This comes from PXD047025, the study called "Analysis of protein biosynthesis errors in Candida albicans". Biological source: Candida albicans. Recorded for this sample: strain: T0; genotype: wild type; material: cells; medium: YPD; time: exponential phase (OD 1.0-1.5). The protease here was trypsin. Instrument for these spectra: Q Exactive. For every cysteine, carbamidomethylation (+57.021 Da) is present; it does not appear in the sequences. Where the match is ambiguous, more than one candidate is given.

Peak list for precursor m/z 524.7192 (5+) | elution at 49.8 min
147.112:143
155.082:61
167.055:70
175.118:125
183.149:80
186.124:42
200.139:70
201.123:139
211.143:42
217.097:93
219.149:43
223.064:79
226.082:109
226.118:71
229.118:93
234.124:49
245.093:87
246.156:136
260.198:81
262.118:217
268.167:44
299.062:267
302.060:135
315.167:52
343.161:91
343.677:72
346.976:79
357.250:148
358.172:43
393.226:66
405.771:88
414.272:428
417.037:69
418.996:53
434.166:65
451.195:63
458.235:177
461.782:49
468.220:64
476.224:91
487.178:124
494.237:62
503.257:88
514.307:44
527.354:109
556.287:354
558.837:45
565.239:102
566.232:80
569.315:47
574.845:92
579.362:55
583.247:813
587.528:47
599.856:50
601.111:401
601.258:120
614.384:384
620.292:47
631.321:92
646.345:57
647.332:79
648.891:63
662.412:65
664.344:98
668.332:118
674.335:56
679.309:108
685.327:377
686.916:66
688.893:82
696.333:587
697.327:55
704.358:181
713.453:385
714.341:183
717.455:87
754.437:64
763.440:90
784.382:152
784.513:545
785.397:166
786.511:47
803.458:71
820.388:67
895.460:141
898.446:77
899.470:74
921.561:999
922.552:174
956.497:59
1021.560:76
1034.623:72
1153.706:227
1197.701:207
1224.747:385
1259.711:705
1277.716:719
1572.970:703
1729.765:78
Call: KIISSDARGVIGVVAGGGRIDKPLLK (prob. 90%)
Modified residues: none; Formula: C116H207N35O33; Error: +0.0 ppm; Explained intensity: 10%; Backbone bonds with an ion: 8 of 25; Organism: Candida albicans; Observed mass: 2618.560 Da; Residues whose order the peaks leave open: K1-V10, I11-G12, G16-I20, D21-L24
Peaks accounted for: 147.11 y1, 260.20 y2, 514.31 b10^2, 648.89 b13^2, 662.41 y13^2, 713.45 y6, 1153.71 y11, 1197.70 b12, 1224.75 y12
Further peaks fit a co-eluting peptide: ENNKDLVENIHAVSIGPLK/4 at m/z 523.29, with 357.25 y3, 414.27 y4, 527.35 y5, 601.26 b5, 714.34 b6, 921.56 y9